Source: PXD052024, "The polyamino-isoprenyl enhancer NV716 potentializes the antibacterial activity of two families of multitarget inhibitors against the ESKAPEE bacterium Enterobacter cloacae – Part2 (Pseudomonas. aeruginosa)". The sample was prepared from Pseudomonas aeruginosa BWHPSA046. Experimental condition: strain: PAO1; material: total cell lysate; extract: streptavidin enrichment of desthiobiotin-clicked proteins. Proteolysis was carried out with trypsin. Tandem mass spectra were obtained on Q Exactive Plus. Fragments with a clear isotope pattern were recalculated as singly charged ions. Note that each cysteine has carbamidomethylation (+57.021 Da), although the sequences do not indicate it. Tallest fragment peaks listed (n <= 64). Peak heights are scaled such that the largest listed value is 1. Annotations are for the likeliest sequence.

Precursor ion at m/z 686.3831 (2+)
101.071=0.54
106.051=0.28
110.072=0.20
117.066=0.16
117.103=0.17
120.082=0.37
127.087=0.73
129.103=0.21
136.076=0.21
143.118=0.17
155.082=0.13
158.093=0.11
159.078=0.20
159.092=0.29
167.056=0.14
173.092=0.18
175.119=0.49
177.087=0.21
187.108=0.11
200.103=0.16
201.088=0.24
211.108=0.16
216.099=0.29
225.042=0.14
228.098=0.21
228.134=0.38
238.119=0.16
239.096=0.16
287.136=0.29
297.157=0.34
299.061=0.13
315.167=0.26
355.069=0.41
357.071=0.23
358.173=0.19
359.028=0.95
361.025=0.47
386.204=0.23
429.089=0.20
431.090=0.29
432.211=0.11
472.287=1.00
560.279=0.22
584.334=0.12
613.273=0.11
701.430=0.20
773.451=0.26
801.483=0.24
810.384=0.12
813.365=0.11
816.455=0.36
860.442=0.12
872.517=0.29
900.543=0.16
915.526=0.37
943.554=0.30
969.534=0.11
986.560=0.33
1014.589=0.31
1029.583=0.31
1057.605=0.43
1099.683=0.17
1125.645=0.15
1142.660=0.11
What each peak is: 175.119 y1; 701.430 y5; 816.455 y6; 915.526 y7; 986.560 y8; 1057.605 y9; 187.108 b2; 315.167 b3; 386.204 b4; 158.093 y1-NH3; 969.534 y8-NH3; 297.157 b3-H2O; 287.136 int(SQA); 358.173 int(SQAA); 101.071 Imm-Q
Peptide: VSQAAVDELLK(+43.01)R [fairly high]
Formula: C58H102N18O20
Calculated mass: 1370.7518 Da
Precursor mass error: -0.1 ppm
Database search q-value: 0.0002
Order not shown by the fragments: V1-S2, E8-K11